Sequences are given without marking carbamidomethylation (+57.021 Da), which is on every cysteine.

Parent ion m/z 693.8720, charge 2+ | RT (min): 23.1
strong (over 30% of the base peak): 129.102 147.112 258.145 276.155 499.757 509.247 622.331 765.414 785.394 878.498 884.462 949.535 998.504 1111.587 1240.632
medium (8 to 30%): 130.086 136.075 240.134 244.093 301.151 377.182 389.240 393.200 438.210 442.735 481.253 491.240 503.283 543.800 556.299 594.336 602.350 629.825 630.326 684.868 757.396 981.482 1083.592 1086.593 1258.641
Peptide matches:
#1 KGDHAIYVNIEK 99%
Modifications: none
Formula: C62H99N17O19
Theoretical neutral mass: 1385.7303 Da
Precursor mass error: -0.6 ppm
From protein: Uncharacterized protein (Fjoh_3246, A5FEV3)
Species: Flavobacterium johnsoniae
Precursor neutral mass: 1385.729 Da
Residues the ladder does not order: G2-D3
Identified fragments: y(1) 147.11; y(2) 276.16; y(3) 389.24; y(4) 503.28; y(5) 602.35; y(6) 765.41; y(7) 878.50; y(8) 949.54; y(9) 1086.59; y(9)++ 543.80; y(11) 1258.64; y(11)++ 629.83; b(3) 301.15; b(4) 438.21; b(5) 509.25; b(6) 622.33; b(7) 785.39; b(7)++ 393.20; b(8) 884.46; b(8)++ 442.74; b(9) 998.50; b(9)++ 499.76; b(10) 1111.59; b(10)++ 556.30; b(11) 1240.63; y(1)-H2O 129.10; y(1)-NH3 130.09; y(2)-H2O 258.15; b(5)-H2O 491.24; b(9)-NH3 981.48; a(5) 481.25; a(6) 594.34; a(7) 757.40; a(10) 1083.59; p-H2O++ 684.87; int. YVN 377.18; Y immonium 136.08; y(11)++ 13C 630.33

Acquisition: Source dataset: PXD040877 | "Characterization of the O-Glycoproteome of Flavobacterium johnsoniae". The sample analysed here came from Flavobacterium johnsoniae UW101. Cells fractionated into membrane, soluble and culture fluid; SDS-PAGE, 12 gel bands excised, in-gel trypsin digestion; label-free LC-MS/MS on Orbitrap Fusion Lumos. The sample: strain: UW101; extract: SDS-PAGE gel bands, trypsin digest. Enzymatic digestion was performed using trypsin. Spectra were acquired on Orbitrap Fusion Lumos.